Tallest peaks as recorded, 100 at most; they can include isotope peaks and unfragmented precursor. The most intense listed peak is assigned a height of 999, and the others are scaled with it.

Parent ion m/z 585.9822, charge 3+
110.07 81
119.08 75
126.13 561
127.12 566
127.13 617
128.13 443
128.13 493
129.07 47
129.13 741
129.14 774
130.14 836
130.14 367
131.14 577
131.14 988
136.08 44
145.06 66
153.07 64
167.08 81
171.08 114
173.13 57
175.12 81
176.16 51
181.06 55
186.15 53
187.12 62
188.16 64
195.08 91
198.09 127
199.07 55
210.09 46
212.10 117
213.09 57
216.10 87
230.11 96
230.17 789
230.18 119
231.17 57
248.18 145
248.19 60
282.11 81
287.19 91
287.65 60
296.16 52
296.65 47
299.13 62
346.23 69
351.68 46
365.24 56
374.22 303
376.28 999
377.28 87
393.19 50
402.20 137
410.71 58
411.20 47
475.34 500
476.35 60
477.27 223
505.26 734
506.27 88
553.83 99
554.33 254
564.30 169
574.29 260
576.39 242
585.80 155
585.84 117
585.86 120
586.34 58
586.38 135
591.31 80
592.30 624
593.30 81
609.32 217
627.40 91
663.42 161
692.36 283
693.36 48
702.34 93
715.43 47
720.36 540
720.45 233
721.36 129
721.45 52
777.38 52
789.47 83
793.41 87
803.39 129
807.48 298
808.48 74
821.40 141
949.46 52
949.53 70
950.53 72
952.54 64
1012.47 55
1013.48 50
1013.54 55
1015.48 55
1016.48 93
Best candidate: [TMT6plex]-GSMSQTQSGSTVK[TMT6plex] - 0.99
Theoretical neutral mass: 1754.9238 Da
Precursor mass error: +0.5 ppm
Cleavages seen: 12 of 12
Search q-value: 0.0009
From protein: Protease 1 (P15636)
Taxon: Achromobacter lyticus
Observed mass: 1754.925 Da
Termini: one end was not made by the enzyme
Labelled peaks:
y1	376.28
reporter	131.14
reporter	130.14
whole tag	230.17
reporter	129.14
reporter	129.13
b3	505.26
b4	592.30
reporter	127.13
reporter	131.14
reporter	127.12
reporter	126.13
b5	720.36
y2	475.34
reporter	128.13
reporter	128.13
reporter	130.14
b2	374.22
y6	807.48
a5	692.36
b4-H2O	574.29
y3	576.39
y5	720.45
a3	477.27
a4	564.30
y4	663.42
b6	821.40
b5 isotope	721.36
b6-H2O	803.39
int SQ-H2O	198.09
int QT-H2O	212.10
int QT	230.11
b5-H2O	702.34
b1	287.19
b3 isotope	506.27
y1 isotope	377.28
int SQ	216.10
a6	793.41
y6-H2O	789.47
b4 isotope	593.30
y6 isotope	808.48
a2	346.23
int SG	145.06
y2 isotope	476.35
whole tag isotope	231.17
y5 isotope	721.45
b7	949.46
a5 isotope	693.36

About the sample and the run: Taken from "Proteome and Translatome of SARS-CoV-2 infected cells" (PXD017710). Origin (species): Homo sapiens. Sample conditions: run type: fraction series; material: cells; fraction: 5. Cleaved with trypsin. Instrument and fragmentation method: Q Exactive HF, HCD.